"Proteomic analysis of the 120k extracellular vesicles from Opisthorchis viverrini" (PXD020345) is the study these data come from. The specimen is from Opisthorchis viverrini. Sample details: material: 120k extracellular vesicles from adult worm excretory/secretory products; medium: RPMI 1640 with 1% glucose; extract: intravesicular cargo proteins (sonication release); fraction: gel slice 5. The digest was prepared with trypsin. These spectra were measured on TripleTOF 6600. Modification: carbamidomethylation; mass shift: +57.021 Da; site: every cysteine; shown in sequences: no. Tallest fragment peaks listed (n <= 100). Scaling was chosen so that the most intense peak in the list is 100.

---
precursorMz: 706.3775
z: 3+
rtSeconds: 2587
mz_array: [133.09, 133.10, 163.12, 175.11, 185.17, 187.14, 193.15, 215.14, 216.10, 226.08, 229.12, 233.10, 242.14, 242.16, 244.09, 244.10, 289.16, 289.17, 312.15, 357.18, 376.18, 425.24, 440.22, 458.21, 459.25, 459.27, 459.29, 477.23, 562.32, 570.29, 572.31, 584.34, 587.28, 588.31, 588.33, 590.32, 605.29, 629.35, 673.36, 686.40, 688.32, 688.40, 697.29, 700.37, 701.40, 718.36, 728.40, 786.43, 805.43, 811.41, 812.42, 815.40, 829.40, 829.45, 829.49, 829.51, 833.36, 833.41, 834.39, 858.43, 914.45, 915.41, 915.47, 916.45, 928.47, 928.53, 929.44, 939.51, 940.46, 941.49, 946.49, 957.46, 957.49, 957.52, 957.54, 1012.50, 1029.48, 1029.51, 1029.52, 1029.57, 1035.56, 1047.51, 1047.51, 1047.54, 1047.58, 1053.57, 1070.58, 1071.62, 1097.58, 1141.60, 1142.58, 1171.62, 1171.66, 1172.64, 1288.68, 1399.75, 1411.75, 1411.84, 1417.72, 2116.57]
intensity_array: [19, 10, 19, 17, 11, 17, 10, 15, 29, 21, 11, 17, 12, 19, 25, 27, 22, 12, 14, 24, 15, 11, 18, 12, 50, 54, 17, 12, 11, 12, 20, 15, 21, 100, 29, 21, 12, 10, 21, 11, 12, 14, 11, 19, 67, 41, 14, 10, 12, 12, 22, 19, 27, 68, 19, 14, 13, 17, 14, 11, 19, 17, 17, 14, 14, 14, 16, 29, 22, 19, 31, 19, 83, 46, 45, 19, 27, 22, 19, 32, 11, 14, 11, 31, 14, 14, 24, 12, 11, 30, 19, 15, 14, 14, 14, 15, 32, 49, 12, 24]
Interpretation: NELTFLDLTIQQIEGLNR
Est. probability: 99%
Competing matches: nothing close
Modifications: none; Error: -2.7 ppm; Intensity explained: 46%; Taxon: Opisthorchis viverrini; Measured neutral mass: 2116.111 Da; Order taken from the database: N1-E2, G15-L16
Peak annotations:
175.11,y1
187.14,int(LT-CO)
215.14,int(LT)
216.10,a2
226.08,b2-H2O
244.09,b2
289.16,y2
357.18,b3
376.18,int(FLD)
440.22,b4-H2O
458.21,b4
459.27,y4
570.29,y5-H2O
587.28,b5-H2O
588.31,y5
605.29,b5
700.37,y12++
701.40,y6
718.36,b6
811.41,y7-H2O
812.42,y7-NH3
815.40,b7-H2O
829.45,y7
833.41,b7
928.47,b8-H2O
928.53,y16-H2O++
929.44,b8-NH3
939.51,y8-H2O
940.46,y8-NH3
946.49,b8
957.52,y8
1029.52,b9-H2O
1047.54,b9
1053.57,y9-NH3
1070.58,y9
1142.58,b10-H2O
1171.66,y10
1288.68,b11
1399.75,y12